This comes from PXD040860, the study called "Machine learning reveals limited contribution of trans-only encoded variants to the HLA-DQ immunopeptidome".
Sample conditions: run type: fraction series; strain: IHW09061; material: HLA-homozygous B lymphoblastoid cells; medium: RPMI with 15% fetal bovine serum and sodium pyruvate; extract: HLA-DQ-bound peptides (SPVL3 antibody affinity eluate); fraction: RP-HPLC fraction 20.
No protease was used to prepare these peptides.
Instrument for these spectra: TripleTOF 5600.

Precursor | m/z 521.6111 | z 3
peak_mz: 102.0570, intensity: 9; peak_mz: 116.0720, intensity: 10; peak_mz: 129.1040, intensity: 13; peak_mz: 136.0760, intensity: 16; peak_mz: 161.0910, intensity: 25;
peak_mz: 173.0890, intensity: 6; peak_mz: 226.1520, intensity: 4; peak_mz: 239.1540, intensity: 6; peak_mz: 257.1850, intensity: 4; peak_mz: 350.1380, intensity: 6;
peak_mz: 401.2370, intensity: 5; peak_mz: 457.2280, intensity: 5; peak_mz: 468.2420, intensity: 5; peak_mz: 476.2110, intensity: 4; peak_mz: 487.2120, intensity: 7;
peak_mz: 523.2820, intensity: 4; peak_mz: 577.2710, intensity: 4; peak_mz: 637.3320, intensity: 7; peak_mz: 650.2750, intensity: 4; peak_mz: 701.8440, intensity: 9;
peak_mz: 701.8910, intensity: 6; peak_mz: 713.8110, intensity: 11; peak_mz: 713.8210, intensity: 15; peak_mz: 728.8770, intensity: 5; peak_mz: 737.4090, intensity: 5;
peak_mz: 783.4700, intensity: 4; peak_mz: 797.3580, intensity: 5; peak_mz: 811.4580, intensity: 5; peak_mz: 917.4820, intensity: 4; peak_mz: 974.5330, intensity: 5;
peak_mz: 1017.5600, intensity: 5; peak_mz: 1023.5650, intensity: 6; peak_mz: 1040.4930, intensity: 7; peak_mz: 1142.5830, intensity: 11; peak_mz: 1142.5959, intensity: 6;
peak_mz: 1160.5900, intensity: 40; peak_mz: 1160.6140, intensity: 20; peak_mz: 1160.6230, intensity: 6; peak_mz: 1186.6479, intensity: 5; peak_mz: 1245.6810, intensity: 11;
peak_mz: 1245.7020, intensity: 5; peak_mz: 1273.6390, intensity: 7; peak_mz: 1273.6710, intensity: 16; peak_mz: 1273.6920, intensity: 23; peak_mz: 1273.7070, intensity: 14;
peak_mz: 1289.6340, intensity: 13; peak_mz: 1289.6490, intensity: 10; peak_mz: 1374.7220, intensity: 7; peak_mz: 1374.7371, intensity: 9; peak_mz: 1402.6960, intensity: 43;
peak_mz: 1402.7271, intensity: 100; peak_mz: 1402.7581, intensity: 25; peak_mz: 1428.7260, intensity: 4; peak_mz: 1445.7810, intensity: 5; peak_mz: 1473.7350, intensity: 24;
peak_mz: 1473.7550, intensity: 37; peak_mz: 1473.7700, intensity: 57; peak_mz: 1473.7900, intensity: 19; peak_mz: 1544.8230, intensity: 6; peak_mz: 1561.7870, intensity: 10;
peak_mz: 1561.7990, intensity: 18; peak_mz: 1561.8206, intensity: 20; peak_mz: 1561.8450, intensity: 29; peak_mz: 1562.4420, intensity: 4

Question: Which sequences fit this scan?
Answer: KPTEKNLYADIEAA
Confidence: very strong, 99%
Also possible: nothing close

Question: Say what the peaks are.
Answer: 102.0570 -> Imm-E, 136.0760 -> Imm-Y, 161.0910 -> y(2), 226.1520 -> b(2), 350.1380 -> internal YAD, 523.2820 -> b(9)++, 637.3320 -> b(11)++, 701.8440 -> b(12)++, 728.8770 -> b(13)-NH3++, 783.4700 -> a(7), 811.4580 -> b(7), 974.5330 -> b(8), 1142.5830 -> b(10)-H2O, 1160.5900 -> b(10), 1245.6810 -> a(11), 1273.6710 -> b(11), 1374.7220 -> a(12), 1402.7271 -> b(12), 1473.7550 -> b(13)

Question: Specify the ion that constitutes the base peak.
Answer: The m/z 1402.7271 peak is b(12), meaning the first 12 residues (KPTEKNLYADIE), charge 1+.

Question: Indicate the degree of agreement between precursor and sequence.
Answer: Calculation gives m/z 521.6069, hence an error of +8.1 ppm.

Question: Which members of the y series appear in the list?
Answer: y2.

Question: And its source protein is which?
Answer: Alpha/beta hydrolase domain-containing protein 17B (ABHD17B, Q5VST6), residues 136 to 149.